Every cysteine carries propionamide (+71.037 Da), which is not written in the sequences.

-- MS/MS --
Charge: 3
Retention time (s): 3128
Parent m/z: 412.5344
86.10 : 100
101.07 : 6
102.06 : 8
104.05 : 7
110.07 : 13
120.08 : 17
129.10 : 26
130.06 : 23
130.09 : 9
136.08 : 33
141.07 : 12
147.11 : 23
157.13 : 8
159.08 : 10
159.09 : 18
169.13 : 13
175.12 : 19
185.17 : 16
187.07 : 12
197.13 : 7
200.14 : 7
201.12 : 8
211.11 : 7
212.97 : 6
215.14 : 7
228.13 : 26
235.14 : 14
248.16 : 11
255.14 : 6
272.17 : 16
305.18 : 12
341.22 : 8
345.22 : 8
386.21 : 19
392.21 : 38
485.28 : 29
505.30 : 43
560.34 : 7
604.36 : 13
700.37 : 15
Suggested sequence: ADGDSWVLSGTK (99%)
Modifications: none; Chemical formula: C53H82N14O20; Calculated mass: 1234.5830 Da; Precursor mass error: -1.3 ppm; Bond coverage: 7 of 11; Protein: Short-chain specific acyl-CoA dehydrogenase, mitochondrial (ACADS, Q3ZBF6); Protein positions: 172-183; Organism: Bos taurus
What each peak is: 86.10: imm(L/I), 129.10: y1-H2O, 130.09: y1-NH3, 147.11: y1, 159.08: a2, 159.09: imm(W), 187.07: b2, 201.12: internal LS, 248.16: y2, 305.18: y3, 392.21: y4, 505.30: y5, 604.36: y6
Probably co-isolated: LNIPVSQVNPR (3+, m/z 412.91): 175.12: y1, 228.13: b2, 272.17: y2, 341.22: b3, 386.21: y3, 485.28: y4, 700.37: y6

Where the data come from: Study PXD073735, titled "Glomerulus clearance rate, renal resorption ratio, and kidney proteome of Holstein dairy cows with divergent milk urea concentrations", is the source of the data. Sample from Bos taurus. Conditions of this sample: strain: German Holstein; material: kidney cortex and medulla; medium: total mixed ration, 15% crude protein. The proteins underwent trypsin digestion. MS instrument: Q Exactive HF.